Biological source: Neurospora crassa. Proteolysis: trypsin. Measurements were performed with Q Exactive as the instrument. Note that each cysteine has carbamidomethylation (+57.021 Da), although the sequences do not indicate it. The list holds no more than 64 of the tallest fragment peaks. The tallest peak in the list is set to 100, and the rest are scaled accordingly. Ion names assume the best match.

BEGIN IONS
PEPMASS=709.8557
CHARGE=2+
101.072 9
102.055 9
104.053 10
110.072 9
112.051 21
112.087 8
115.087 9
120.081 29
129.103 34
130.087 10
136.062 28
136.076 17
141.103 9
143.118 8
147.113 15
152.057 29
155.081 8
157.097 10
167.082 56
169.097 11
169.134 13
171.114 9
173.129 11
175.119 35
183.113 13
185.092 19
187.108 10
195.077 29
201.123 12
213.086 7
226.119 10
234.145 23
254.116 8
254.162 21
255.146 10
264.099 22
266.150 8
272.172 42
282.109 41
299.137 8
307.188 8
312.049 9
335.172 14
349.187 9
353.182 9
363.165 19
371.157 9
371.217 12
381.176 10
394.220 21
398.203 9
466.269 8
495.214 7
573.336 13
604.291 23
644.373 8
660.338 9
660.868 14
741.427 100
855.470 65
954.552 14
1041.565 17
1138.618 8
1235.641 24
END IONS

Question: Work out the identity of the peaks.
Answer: 175.12: y1, 272.17: y2, 573.34: y5, 644.37: y6, 741.43: y7, 371.22: y7²⁺, 855.47: y8, 1041.57: y10, 1138.62: y11, 254.16: y2-H2O, 255.15: y2-NH3, 183.11: b2-H3PO4, 466.27: b5-H3PO4, 660.87: precursor-H3PO4²⁺, 398.20: PSVN internal, 112.09: immonium R-NH3

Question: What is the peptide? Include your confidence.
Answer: IS[+79.9663]PSVNPASTLPR
P(correct): 98%

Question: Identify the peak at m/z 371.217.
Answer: The annotation at m/z 371.217 is y7²⁺, which stands for the last 7 residues (PASTLPR), charge 2+.

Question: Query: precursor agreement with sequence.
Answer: The theoretical m/z is 709.8556, which gives an error of +0.1 ppm.